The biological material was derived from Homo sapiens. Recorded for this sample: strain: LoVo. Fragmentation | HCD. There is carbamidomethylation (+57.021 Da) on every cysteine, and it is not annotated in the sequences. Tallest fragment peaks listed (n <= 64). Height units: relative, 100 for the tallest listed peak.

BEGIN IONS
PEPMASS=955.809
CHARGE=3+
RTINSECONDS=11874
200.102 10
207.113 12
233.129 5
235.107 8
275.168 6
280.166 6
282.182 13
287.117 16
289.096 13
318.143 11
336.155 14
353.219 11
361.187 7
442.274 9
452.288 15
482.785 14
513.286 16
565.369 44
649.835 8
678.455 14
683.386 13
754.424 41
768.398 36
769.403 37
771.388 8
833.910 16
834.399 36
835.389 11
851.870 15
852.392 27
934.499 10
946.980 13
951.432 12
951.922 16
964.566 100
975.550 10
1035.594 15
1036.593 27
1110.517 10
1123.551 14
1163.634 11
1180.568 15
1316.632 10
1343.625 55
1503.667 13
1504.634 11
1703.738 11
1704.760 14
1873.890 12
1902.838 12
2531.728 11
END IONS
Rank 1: AYTLYRPEEGYCQAQAPIAAVLLMH
Assignment confidence: 99%
Chemical formula: C129H197N33O37S2
Cleavages seen: 14 of 24
From protein: TBC1 domain family member 10A (TBC1D10A, Q9BXI6)
Position in protein: 185-209
Measured neutral mass: 2864.405 Da
What each peak is:
- y9, 964.566
- b11, 1343.625
- internal PIAAVL, 565.369
- y7, 754.424
- b6, 768.398
- y4, 513.286
- y2, 287.117
- internal PIAAV, 452.288
- b10, 1180.568
- b14²⁺, 851.870
- y10, 1035.594
- b9, 1123.551
- b3, 336.155
- y9²⁺, 482.785
- y6, 683.386
- internal CQ, 289.096
- b12, 1503.667
- internal API, 282.182
- a2, 207.113
- b16²⁺, 951.432
- b3-H2O, 318.143
- internal APIA, 353.219
- internal QA, 200.102
- b2, 235.107